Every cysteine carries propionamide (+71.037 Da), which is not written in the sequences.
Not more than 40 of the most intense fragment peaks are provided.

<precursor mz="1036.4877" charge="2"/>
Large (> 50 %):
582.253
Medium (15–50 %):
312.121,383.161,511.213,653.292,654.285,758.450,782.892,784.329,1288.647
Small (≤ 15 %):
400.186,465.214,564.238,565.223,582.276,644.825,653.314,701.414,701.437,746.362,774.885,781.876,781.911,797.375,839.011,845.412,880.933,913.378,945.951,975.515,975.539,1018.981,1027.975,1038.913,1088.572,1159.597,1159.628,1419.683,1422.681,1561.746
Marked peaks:
  701.437 y6
  758.450 y7 +G
  1088.572 y10 +NSE
  1159.597 y11 +A
  1288.647 y12 +E
  644.825 y12++
  1419.683 y13 +M
  1561.746 y15 +AA
  845.412 y16++ +Q
  880.933 y17++ +A
  312.121 b3 +[Glu->pyro-Glu]-EAE
  383.161 b4 +A
  511.213 b5 +Q
  582.253 b6 +A
  653.292 b7 +A
  784.329 b8 +M
  913.378 b9 +E
  564.238 b6-H2O
  565.223 b6-NH3
  1027.975 precursor-NH3++
  400.186 internal-AEAQ
ID: [Glu->pyro-Glu]-EAEAQAAMEANSEGSLTRPK - 75% or none of these - 25%

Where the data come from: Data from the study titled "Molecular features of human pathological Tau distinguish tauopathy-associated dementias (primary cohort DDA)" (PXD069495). The origin of the sample is Homo sapiens. Conditions of this sample: material: cerebral cortex; clinical group: Alzheimer disease; extract: sarkosyl-insoluble fraction. Proteins were cut into peptides with trypsin. For these measurements the instrument was timsTOF Pro.